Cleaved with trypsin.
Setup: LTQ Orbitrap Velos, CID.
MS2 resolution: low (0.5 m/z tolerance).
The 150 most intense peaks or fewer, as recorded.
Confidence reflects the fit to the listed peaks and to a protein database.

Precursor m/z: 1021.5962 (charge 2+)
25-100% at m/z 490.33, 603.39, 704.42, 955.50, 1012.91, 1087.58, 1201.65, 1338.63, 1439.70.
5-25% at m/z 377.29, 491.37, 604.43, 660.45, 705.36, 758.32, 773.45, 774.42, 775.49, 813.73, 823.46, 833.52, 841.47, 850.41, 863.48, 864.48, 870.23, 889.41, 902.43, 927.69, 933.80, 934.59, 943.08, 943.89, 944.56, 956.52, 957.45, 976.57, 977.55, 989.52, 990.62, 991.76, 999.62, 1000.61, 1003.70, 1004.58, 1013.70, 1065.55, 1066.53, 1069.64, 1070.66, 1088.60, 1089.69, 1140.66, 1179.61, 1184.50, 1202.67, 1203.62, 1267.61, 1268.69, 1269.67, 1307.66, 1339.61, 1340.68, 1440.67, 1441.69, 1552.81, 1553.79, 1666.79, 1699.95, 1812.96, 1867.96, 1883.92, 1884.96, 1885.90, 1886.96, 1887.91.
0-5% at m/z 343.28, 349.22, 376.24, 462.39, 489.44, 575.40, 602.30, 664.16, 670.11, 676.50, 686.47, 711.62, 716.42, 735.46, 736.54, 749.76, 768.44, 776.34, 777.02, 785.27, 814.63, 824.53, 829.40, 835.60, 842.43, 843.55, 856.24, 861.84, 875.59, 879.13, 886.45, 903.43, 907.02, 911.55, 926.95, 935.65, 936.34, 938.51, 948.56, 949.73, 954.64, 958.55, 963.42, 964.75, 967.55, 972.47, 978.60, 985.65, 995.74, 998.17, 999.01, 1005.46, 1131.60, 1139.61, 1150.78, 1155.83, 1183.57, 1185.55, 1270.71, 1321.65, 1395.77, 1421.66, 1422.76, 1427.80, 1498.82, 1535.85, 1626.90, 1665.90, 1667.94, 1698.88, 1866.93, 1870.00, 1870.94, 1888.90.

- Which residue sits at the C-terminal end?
  K, that is, lysine.

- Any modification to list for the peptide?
  Yes. Modification list: a TMT 6/10/11-plex tag on the N-terminus and a TMT 6/10/11-plex tag on K14.

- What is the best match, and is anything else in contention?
  (tmt)-FLITHNPTNATLNK(tmt)
Conf.: 99%

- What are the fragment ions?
  * 349.22 = a1
* 376.24 = y1
* 377.29 = b1
* 490.33 = b2 or y2
* 575.40 = a3
* 603.39 = y3 or b3
* 676.50 = a4
* 704.42 = y4 or b4
* 775.49 = y5
* 776.34 = y5 isotope
* 823.46 = b5-H2O
* 824.53 = b5-H2O isotope
* 841.47 = b5
* 842.43 = b5 isotope
* 889.41 = y6
* 938.51 = b6-NH3
* 955.50 = b6
* 956.52 = b6 isotope
* 972.47 = y7-H2O
* 990.62 = y7
* 1012.91 = p-H2O++
* 1069.64 = y8-H2O
* 1070.66 = y8-NH3
* 1087.58 = y8
* 1088.60 = y8 isotope
* 1183.57 = y9-H2O
* 1201.65 = y9
* 1202.67 = y9 isotope
* 1267.61 = b9
* 1338.63 = y10
* 1339.61 = y10 isotope
* 1439.70 = y11
* 1440.67 = y11 isotope
* 1552.81 = y12 or b12
* 1665.90 = y13
* 1666.79 = b13
* 1667.94 = b13 isotope

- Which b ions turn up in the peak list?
  b1, b5, b6, b9 and b13.

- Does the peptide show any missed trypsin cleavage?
  It has none.

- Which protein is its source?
  Protein tyrosine phosphatase type IVA 1 (Ptp4a1, Q63739), residues 19 to 32; the same sequence is also encoded elsewhere (other genes: 1).